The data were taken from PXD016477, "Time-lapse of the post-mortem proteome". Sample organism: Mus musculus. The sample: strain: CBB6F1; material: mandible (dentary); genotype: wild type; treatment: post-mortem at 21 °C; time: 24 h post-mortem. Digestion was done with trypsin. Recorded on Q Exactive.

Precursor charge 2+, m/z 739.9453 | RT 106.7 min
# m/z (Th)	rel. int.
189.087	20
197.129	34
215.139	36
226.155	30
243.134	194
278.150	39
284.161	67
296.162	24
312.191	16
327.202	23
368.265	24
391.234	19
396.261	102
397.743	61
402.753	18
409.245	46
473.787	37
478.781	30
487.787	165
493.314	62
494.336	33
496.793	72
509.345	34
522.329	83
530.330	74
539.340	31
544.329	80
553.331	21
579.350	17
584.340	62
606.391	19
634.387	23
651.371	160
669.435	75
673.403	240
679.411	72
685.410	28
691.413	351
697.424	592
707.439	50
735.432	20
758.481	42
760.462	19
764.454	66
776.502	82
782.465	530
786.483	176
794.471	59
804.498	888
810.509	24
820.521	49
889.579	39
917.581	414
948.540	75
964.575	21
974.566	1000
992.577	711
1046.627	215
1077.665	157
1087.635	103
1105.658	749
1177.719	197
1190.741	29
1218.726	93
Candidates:
* LTSIPKGLPPTLLE 45%
* something unlisted 55%
Measured neutral mass: 1477.876 Da
Ion assignments: b2-18 197.129 | b2 215.139 | y2-18 243.134 | int. PPT-18 278.150 | b3-18 284.161 | int. PPT 296.162 | int. PTL 312.191 | int. IPKG 396.261 | int. LPPT 409.245 | int. PKGLP 493.314 | int. PPTLL 522.329 | b11-18^2 544.329 | b11^2 553.331 | y6-18 651.371 | b7-18 679.411 | b7 697.424 | y7-18 764.454 | y7 782.465 | b8 810.509 | y10-18 1046.627 | a11 1077.665 | b11 1105.658 | y11 1177.719